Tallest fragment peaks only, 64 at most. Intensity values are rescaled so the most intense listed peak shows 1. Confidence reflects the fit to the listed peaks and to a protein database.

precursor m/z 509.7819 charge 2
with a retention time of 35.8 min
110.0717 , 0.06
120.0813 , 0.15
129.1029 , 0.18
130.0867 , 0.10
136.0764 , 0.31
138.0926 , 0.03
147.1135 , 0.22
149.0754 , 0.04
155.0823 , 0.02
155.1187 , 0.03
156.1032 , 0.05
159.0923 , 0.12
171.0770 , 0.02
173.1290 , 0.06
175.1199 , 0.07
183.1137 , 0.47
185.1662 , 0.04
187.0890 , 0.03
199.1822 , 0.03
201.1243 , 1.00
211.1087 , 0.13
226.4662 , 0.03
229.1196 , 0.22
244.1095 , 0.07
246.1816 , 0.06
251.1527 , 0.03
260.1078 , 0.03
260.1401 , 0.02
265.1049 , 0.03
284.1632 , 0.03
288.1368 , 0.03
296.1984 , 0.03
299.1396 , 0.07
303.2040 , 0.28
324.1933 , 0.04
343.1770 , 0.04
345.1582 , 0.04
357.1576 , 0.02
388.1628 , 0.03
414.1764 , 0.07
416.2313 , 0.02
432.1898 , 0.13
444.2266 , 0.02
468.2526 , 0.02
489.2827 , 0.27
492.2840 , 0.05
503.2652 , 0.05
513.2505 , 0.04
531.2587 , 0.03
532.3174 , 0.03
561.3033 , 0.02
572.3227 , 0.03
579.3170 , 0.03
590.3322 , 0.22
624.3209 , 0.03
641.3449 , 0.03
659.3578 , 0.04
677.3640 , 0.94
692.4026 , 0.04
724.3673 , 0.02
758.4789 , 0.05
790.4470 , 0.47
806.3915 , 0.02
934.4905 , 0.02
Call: EVISTWGVK, probability 0.99
Mods: none; Elemental formula: C47H75N11O14; Calculated monoisotopic mass: 1017.5495 Da; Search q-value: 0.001; Measured neutral mass: 1017.549 Da; Order taken from the database: E1-V2
Assignments: 129.10 (y(1)-H2O); 130.09 (y(1)-NH3); 147.11 (y(1)); 159.09 (W immonium); 201.12 (a(2)); 211.11 (b(2)-H2O); 229.12 (b(2)); 244.11 (internal WG); 246.18 (y(2)); 260.14 (internal TW-CO); 288.14 (internal TW); 303.20 (y(3)); 324.19 (b(3)-H2O); 343.18 (internal WGV); 345.16 (internal TWG); 432.19 (internal STWG); 444.23 (internal TWGV); 489.28 (y(4)); 572.32 (y(5)-H2O); 590.33 (y(5)); 659.36 (y(6)-H2O); 677.36 (y(6)); 790.45 (y(7))

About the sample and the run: Enzymatic digestion was performed using trypsin. Fragment ions were generated by HCD.